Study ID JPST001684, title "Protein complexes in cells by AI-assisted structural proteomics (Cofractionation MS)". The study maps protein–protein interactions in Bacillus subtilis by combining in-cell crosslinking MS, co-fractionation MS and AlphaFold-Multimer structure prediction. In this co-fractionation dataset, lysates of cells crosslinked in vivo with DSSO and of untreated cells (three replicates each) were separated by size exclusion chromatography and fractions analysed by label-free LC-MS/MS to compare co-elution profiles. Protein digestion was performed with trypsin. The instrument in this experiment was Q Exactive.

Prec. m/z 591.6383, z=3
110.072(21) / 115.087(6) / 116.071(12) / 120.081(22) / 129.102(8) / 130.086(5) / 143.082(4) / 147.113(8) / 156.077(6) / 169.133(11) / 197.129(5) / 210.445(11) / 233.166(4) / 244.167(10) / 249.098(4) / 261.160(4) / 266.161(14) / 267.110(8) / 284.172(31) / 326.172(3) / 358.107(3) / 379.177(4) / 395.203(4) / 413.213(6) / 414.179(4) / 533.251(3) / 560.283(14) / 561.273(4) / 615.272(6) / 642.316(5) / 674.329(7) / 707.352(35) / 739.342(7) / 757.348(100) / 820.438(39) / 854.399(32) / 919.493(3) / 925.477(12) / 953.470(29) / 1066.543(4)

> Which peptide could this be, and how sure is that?
AAVRDEDPVLFFEHK (confident, 99%)

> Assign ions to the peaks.
110.072 immonium H
115.087 a2+
120.081 immonium F
129.102 y1-H2O+
130.086 y1-NH3+
143.082 b2+
147.113 y1+
169.133 internal-PV-CO
197.129 internal-PV
233.166 internal-LF-CO
249.098 internal-EH-H2O
261.160 internal-LF
266.161 y2-H2O+
267.110 internal-EH
284.172 y2+
379.177 b7++
395.203 y3-H2O+
413.213 y3+
414.179 internal-FEH
560.283 y4+
642.316 b6+
707.352 y5+
739.342 b7-H2O+
757.348 b7+
820.438 y6+
854.399 b8+
925.477 a9+
953.470 b9+
1066.543 b10+